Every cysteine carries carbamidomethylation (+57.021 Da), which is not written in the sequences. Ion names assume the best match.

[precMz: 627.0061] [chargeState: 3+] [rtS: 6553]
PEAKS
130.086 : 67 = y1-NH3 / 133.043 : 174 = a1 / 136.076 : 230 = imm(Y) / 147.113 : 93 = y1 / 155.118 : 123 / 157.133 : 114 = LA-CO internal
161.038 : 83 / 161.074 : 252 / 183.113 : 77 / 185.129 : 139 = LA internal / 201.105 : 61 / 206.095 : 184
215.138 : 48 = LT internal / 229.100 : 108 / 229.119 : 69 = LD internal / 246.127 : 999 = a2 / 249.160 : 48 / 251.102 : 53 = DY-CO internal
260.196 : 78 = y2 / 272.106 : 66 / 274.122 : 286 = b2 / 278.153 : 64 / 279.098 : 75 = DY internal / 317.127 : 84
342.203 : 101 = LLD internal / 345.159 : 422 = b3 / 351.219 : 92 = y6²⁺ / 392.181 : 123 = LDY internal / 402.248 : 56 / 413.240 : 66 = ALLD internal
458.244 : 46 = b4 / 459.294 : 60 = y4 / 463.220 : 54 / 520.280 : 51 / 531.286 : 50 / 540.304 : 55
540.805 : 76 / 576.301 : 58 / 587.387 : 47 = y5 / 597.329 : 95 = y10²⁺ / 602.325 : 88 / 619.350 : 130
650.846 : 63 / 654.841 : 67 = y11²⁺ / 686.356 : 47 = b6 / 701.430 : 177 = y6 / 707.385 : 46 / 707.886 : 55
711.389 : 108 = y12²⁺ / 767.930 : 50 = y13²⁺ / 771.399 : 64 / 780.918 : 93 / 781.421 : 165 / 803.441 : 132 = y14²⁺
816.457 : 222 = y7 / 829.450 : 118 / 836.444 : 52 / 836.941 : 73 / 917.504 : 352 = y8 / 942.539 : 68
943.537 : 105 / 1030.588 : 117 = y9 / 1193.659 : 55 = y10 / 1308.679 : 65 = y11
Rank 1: CLALLDYLTN[+0.9840]NKAQLK, 0.98
Mods: deamidation on N10
Formula: C83H139N21O26S
Bonds covered: 13 of 15
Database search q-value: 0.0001
Observed mass: 1877.996 Da
Order not fixed by the main ion series: C1-L2, A13-Q14

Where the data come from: Material from Nematostella vectensis was analysed. Cleavage enzyme: trypsin. Instrument: Q Exactive; fragmentation: HCD.